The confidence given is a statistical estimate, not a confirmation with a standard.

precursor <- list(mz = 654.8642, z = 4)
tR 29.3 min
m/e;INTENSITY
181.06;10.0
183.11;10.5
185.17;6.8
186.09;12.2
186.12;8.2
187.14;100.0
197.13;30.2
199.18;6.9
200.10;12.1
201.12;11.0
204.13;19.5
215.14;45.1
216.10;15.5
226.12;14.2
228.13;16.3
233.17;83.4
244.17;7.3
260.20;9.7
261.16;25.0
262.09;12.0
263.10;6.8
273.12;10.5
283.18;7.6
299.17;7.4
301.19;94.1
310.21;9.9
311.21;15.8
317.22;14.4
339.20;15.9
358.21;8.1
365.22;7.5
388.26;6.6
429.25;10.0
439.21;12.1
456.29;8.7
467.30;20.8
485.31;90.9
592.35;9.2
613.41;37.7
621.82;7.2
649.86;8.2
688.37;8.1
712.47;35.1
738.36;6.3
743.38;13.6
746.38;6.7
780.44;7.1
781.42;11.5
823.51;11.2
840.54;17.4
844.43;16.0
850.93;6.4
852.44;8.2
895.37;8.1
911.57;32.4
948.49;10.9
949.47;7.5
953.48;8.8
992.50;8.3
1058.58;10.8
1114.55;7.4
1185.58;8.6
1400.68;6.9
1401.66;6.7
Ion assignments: {"186.09": "internal-GQ", "187.14": "a2+", "197.13": "b2-H2O+", "200.10": "internal-QA", "215.14": "b2+", "226.12": "internal-PAG", "228.13": "internal-IN", "233.17": "internal-LF-CO", "260.20": "y2+", "261.16": "internal-LF", "262.09": "internal-NM[Oxidation]", "263.10": "internal-FD", "273.12": "internal-SGQ", "299.17": "internal-AQV", "310.21": "b3-H2O+", "317.22": "y3+", "339.20": "internal-PAGL", "388.26": "y4+", "456.29": "y9++", "485.31": "y5+", "592.35": "y12++", "613.41": "y6+", "649.86": "y13++", "688.37": "b6+", "712.47": "y7+", "823.51": "y8-NH3+", "840.54": "y8+", "844.43": "b15-H2O++", "911.57": "y9+", "1058.58": "b9+"}
Proposed sequence: LTINM[Oxidation]VDRVLFDSGQAQVKPAGLK
Estimated probability: 99%
Chemical formula: C115H194N32O35S
Calculated monoisotopic mass: 2615.4105 Da
Mass error: +6.6 ppm
Intensity explained: 64%
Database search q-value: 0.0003
Source protein: OmpA-like domain-containing protein (NITMOv2_2507, A0A0K2GD97)
Position in protein: 382-405
Residues the ladder does not order: L1-T2, I3-V6, D7-V9, L10-F11, S13-Q15, L23-K24

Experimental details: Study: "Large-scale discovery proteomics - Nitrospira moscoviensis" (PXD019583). The sample derives from Nitrospira moscoviensis. Recorded for this sample: strain: M-1; genome: NZ_CP011801.1; material: cells; medium: NOB mineral salts medium with nitrite; setting: membrane bioreactor, steady state; extract: membrane protein fraction (DDM solubilised). Digestion protease: trypsin. Mass spectrometer: Q Exactive.